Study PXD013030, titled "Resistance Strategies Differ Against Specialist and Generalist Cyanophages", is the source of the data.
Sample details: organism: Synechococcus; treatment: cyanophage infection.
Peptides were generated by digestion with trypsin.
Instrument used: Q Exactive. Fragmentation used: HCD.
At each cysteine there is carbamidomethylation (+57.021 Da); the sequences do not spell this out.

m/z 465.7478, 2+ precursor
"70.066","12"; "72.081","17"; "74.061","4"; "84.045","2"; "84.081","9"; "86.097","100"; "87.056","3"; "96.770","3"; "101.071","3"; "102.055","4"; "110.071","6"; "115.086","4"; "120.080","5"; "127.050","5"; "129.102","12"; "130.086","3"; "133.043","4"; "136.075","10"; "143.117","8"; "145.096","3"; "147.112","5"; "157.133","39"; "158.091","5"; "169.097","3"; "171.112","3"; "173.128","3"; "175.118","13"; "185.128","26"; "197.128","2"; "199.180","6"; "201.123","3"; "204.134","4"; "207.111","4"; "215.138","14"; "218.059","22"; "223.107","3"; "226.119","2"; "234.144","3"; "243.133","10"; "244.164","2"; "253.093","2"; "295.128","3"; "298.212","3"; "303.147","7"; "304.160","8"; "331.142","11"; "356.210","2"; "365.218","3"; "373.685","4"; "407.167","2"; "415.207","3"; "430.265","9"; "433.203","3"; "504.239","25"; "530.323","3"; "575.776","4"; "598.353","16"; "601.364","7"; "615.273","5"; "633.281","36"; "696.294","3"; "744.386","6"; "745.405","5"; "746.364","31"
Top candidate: ALIEAEER
Certainty: 0.99
Modifications: none
Calculated monoisotopic mass: 929.4818 Da
Matched intensity: 56%
Backbone bonds with an ion: 6 of 7
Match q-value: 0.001
Peptide ends: one end was not made by the enzyme
Interpreted peaks:
"70.066","12" ?; "72.081","17" ?; "74.061","4" ?; "84.045","2" immonium E-H2O; "84.081","9" ?; "86.097","100" immonium L/I; "87.056","3" ?; "96.770","3" ?; "101.071","3" ?; "102.055","4" immonium E; "110.071","6" ?; "115.086","4" ?; "120.080","5" ?; "127.050","5" ?; "129.102","12" ?; "130.086","3" ?; "133.043","4" ?; "136.075","10" ?; "143.117","8" ?; "145.096","3" ?; "147.112","5" ?; "157.133","39" a2; "158.091","5" y1-NH3; "169.097","3" ?; "171.112","3" ?; "173.128","3" ?; "175.118","13" y1; "185.128","26" b2; "197.128","2" ?; "199.180","6" ?; "201.123","3" ?; "204.134","4" ?; "207.111","4" ?; "215.138","14" int(IE-CO); "218.059","22" ?; "223.107","3" ?; "226.119","2" ?; "234.144","3" ?; "243.133","10" int(IE); "244.164","2" ?; "253.093","2" ?; "295.128","3" ?; "298.212","3" b3; "303.147","7" ?; "304.160","8" y2; "331.142","11" ?; "356.210","2" ?; "365.218","3" ?; "373.685","4" y6^2; "407.167","2" ?; "415.207","3" ?; "430.265","9" ?; "433.203","3" y3; "504.239","25" y4; "530.323","3" ?; "575.776","4" ?; "598.353","16" ?; "601.364","7" ?; "615.273","5" y5-H2O; "633.281","36" y5; "696.294","3" ?; "744.386","6" ?; "745.405","5" ?; "746.364","31" y6